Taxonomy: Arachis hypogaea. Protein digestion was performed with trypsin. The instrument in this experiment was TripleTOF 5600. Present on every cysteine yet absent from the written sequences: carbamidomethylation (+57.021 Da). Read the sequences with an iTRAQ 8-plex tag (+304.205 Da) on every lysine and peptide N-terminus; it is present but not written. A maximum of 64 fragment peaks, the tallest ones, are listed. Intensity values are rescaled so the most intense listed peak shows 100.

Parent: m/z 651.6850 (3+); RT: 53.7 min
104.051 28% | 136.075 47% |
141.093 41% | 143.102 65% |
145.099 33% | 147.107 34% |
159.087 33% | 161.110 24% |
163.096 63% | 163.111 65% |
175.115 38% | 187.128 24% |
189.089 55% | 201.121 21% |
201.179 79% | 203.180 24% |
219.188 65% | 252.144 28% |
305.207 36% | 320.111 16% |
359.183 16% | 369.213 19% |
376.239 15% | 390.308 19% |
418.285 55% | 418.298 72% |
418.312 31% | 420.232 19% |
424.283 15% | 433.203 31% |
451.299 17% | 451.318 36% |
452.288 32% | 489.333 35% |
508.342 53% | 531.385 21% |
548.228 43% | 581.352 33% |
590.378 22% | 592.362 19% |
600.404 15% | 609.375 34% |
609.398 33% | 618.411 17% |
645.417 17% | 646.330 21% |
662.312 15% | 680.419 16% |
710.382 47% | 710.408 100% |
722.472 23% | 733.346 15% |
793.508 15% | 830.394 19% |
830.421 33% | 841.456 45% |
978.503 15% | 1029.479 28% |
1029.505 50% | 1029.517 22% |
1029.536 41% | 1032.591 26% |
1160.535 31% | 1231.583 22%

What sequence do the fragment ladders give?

The precursor appears at m/z 651.6850 with charge 3+; its neutral mass is 1952.033 Da.

y ions read from the C-terminal end; the starting point is water plus a proton (19.018):
y1 451.318: +432.300 = K(+304.21)
y2 508.342: +57.024 = G
y3 609.398: +101.056 = T
y4 722.472: +113.074 = L/I
y5 793.508: +71.036 = A
Difference between MH+ and the last y ion: 1159.53 = a gap that this step does not resolve

Reading the b ions from the N-terminus, with a proton (1.007) as the start:
b1 418.298: +417.291 = L/I with the terminal +304.21
b2 581.352: +163.054 = Y
b3 710.408: +129.056 = E
b4 841.456: +131.048 = M
b6 1029.505: +188.049 = possibly G + M
b7 1160.535: +131.030 = M
b8 1231.583: +71.048 = A

What the steps support is LYEM[188.049]MALTGK; they leave the rest open. L stands for leucine or isoleucine, which have the same mass.

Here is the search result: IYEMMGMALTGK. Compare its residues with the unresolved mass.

188.049 = MG (calculated 188.062)
Total: 1952.039 Da calculated, 1952.033 Da from the precursor.

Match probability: 99%
Fragment annotation: 451.318: y1, 508.342: y2, 609.398: y3, 722.472: y4, 793.508: y5, 418.298: b1, 581.352: b2, 710.408: b3, 841.456: b4, 1029.505: b6, 1160.535: b7, 1231.583: b8, 592.362: y3-NH3, 390.308: a1, 320.111: MMG internal, 104.051: Imm-M, 136.075: Imm-Y